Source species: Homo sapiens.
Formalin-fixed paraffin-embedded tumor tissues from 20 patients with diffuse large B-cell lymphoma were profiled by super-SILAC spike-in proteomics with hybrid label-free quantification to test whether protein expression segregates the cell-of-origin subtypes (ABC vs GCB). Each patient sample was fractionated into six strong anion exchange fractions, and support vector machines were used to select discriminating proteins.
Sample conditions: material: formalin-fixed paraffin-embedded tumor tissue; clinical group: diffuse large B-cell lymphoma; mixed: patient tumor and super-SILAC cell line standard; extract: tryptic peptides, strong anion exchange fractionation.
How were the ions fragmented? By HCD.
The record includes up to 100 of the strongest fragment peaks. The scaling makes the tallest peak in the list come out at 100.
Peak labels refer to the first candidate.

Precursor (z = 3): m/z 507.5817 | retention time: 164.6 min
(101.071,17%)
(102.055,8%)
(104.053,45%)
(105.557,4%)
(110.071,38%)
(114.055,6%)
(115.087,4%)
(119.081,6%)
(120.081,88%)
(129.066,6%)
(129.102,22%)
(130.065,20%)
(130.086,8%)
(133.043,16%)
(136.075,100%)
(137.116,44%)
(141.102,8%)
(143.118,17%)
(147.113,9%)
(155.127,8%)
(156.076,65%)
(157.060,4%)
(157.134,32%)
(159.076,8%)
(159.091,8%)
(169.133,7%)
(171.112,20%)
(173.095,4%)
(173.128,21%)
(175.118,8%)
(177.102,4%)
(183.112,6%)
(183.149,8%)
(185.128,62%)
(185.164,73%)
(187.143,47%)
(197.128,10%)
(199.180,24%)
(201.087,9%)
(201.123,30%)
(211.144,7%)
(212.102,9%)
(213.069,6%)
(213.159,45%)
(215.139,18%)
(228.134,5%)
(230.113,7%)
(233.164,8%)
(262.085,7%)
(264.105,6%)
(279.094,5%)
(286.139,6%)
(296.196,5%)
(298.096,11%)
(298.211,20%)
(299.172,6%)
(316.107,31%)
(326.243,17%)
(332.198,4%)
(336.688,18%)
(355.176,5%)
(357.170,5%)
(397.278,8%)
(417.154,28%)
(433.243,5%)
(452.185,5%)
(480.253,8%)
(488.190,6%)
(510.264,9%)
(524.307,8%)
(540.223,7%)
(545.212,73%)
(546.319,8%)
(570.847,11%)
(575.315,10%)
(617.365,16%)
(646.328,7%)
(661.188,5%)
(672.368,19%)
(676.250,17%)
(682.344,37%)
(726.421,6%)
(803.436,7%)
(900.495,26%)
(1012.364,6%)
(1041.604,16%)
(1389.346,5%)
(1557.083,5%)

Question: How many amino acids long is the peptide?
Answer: It has 14 residues.

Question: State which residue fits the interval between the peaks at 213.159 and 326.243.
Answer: The gap is 113.084, which matches leucine or isoleucine (L/I), residue mass 113.084.

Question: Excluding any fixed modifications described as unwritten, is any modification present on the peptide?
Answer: Yes, the peptide bears carbamidomethylation on C13.

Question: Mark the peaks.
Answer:
156.076,y1+ +H
316.107,y2+ +C(cam)
417.154,y3+ +T
488.190,y4+ +A
545.212,y5+ +G
676.250,y6+ +M
213.159,b2+ +VI
326.243,b3+ +L
397.278,b4+ +A
298.096,y2-H2O+
264.105,y5-H2O++
185.164,a2+
212.102,internal GAT-H2O
230.113,internal GAT
286.139,internal LGD
298.211,internal ILA
104.053,imm(M)
110.071,imm(H)
133.043,imm(C(cam))
136.075,imm(Y)

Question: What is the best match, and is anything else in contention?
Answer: VILALGDYMGATC(cam)H
How sure: 99%